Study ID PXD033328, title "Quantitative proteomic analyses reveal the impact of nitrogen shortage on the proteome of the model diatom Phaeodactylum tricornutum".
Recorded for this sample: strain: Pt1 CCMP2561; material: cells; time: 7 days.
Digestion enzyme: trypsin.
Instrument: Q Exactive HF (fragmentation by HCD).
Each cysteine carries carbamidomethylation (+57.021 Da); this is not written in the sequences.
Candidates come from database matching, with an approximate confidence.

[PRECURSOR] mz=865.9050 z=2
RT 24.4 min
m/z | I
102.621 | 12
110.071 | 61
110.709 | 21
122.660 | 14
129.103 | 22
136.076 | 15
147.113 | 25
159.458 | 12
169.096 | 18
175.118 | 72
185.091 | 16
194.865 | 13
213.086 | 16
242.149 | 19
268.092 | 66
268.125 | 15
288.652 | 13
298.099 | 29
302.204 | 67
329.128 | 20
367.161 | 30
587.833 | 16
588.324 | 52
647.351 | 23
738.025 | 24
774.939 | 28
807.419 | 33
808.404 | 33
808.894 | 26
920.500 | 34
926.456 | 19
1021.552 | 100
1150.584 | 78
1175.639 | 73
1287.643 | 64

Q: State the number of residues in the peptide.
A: 15 amino acid residues.

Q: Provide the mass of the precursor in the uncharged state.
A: (m/z − 1.00728) × 2 = 1729.795 Da.

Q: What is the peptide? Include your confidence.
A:
* DPACHETLSTTETLR (prob. 0.99)

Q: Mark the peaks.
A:
175.118,y1
807.419,y7
920.500,y8
1021.552,y9
1150.584,y10
1287.643,y11
213.086,b2
185.091,a2
169.096,int PA
329.128,int PAC
110.071,imm(H)

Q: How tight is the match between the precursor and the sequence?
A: Calc. m/z 865.9043, error +0.8 ppm.

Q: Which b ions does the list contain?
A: b2.

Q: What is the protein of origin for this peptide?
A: MPN domain-containing protein (PTTT1_LOCUS44252, A0A8J9TKL9), residues 47 to 61.